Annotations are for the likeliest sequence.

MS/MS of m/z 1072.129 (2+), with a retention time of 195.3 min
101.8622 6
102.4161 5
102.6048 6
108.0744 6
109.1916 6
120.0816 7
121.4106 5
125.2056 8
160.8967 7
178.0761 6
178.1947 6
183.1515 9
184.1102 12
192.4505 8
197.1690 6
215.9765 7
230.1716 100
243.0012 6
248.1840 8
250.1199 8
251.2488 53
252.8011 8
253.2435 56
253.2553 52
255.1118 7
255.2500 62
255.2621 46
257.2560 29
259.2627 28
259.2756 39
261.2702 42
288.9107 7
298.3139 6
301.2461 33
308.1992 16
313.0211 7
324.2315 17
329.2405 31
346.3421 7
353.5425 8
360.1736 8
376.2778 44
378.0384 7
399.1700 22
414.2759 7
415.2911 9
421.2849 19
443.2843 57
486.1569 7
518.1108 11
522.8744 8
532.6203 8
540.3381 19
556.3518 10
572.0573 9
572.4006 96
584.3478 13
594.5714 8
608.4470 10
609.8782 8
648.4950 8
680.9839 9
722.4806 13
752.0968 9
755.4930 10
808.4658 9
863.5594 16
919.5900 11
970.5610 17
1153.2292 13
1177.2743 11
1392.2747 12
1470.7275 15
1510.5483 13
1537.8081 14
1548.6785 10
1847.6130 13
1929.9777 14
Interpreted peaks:
230.1716 tag ion
572.4006 y3
443.2843 b2
376.2778 y1
301.2461 a1
329.2405 b1
399.1700 internal PWD
421.2849 internal PPLL
540.3381 b3
324.2315 internal PLL
970.5610 y6
863.5594 b6
308.1992 internal PPL
584.3478 internal PPLLY
415.2911 a2
120.0816 imm. F
Putative peptide: (+229.16)-VNPPLLYFPWDPVK(+229.16) (confidence 99%)
Formula: C101[13C]8H161N19[15N]2O23
Monoisotopic mass: 2142.2283 Da
Cleavages seen: 7 of 13
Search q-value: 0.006
Species: Mytilus galloprovincialis
Neutral mass: 2142.243 Da
Order not shown by the fragments: P4-L6, Y7-F8, P9-D11, P12-V13

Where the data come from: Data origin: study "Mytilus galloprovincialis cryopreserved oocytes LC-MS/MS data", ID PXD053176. The sample comes from Mytilus galloprovincialis. Experimental condition: material: oocytes; multiplexed conditions: seawater control, DMSO 1.5 M, ethylene glycol 1.5 M, each cryoprotectant with flash freezing or monitored slow freezing; fraction: 8. Protein digestion was performed with trypsin. Data acquired on LTQ Orbitrap Elite.